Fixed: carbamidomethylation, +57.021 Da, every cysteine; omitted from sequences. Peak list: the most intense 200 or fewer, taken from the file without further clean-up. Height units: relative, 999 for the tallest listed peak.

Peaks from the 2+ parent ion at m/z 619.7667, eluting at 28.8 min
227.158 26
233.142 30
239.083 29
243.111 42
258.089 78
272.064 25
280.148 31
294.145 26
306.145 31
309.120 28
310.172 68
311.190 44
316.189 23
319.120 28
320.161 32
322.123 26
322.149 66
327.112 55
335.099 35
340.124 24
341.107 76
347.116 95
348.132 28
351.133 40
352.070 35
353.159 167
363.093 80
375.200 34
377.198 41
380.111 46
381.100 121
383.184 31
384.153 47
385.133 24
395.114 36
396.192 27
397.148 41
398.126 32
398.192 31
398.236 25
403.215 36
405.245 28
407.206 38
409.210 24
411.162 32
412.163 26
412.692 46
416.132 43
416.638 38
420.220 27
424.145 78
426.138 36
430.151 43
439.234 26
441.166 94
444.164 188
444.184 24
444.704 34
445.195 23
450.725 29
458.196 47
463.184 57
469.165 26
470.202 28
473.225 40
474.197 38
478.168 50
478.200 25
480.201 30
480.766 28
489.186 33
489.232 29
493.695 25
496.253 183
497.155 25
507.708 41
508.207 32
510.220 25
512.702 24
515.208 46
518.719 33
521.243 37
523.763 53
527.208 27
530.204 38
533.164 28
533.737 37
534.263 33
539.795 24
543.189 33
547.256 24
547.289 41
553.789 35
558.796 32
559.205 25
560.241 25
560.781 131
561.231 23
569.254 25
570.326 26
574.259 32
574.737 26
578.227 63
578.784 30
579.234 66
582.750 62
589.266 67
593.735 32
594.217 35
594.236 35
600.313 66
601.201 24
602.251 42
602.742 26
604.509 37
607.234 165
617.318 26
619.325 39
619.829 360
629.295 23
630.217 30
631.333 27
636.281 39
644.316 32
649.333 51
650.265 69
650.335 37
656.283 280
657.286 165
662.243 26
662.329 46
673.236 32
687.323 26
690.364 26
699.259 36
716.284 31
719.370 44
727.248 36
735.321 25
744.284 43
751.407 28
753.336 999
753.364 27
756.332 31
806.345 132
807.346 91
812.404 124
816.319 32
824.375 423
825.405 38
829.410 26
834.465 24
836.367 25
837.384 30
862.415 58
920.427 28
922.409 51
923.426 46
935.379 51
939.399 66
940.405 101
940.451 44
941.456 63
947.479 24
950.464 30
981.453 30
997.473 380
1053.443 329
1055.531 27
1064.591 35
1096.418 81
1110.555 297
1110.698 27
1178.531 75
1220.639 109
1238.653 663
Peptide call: GQNDAPCWYK
Confidence: confident, 99%
Modifications: only the fixed ones; Calculated mass: 1237.5186 Da; Matched intensity: 26%; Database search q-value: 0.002; Residues the ladder does not order: G1-Q2, Y9-K10
Ion assignments: y5 = 753.336; y6 = 824.375; y8 = 1053.443; y4 = 656.283; y3 = 496.253; int(PCWY) = 607.234; y4 iso1 = 657.286; y2 = 310.172; y7 = 939.399; int(APCW) = 515.208; y6(2+) = 412.692; b4-H2O = 397.148; b4-NH3 = 398.126; y7(2+) = 470.202; b5-NH3 = 469.165

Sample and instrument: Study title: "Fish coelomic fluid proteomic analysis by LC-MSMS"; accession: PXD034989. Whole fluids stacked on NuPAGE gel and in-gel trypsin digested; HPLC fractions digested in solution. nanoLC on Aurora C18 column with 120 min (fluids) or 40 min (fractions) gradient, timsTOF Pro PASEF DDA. Protease for the digest: trypsin. The instrument was timsTOF Pro.